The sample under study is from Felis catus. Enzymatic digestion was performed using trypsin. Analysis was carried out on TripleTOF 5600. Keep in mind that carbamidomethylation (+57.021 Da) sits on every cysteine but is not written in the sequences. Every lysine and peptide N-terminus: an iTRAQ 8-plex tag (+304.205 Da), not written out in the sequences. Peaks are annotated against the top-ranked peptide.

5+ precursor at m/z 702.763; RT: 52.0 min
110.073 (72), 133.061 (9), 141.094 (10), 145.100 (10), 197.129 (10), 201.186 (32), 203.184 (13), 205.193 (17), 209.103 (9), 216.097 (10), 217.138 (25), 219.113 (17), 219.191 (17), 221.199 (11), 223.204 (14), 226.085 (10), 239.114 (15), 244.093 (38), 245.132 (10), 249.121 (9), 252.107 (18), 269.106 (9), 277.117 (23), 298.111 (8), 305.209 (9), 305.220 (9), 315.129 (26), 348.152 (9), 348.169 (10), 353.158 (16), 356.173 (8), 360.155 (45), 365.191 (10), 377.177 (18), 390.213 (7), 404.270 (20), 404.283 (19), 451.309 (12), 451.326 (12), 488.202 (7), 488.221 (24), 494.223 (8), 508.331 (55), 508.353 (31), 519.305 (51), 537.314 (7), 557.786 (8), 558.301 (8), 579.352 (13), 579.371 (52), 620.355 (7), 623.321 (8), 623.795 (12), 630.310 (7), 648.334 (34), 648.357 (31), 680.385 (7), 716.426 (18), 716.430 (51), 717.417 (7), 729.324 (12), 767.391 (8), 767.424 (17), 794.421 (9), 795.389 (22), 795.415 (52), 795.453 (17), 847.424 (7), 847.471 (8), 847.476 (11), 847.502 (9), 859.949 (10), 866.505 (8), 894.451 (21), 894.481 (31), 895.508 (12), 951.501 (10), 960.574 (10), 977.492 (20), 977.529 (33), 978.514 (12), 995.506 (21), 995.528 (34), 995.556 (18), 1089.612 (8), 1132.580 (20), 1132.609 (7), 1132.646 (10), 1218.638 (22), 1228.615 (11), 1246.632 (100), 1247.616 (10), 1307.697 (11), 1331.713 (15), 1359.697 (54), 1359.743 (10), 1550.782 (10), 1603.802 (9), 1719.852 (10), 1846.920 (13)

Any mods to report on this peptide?
Nope.

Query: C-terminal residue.
K, lysine.

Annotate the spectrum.
451.326 y_1, 508.331 y_2, 579.371 y_3, 716.430 y_4, 847.476 y_5, 960.574 y_6, 1089.612 y_7, 1307.697 y_9, 1550.782 y_11, 404.283 b_1, 519.305 b_2, 648.357 b_3, 795.415 b_4, 894.481 b_5, 995.528 b_6, 1132.580 b_7, 1246.632 b_8, 1359.743 b_9, 859.949 b_12++, 1846.920 b_13, 1218.638 y_8-H2O, 767.391 y_11-NH3++, 977.529 b_6-H2O, 557.786 b_7-H2O++, 1228.615 b_8-H2O, 620.355 a_3, 767.424 a_4, 1331.713 a_9, 209.103 int HA, 216.097 int DQ-CO, 217.138 int LM-CO, 219.113 int AF, 239.114 int TH, 244.093 int DQ, 245.132 int LM, 249.121 int EF-CO, 252.107 int HN, 269.106 int MH, 277.117 int EF, 315.129 int NEA, 348.152 int EAF, 353.158 int THN, 360.155 int PFD, 365.191 int HNL, 110.073 imm. H, 305.209 cleaved tag

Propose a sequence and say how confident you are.
VDEFVTHNLPFDQINEAFELMHAGK
Assignment confidence: very strong
Close rivals: n/a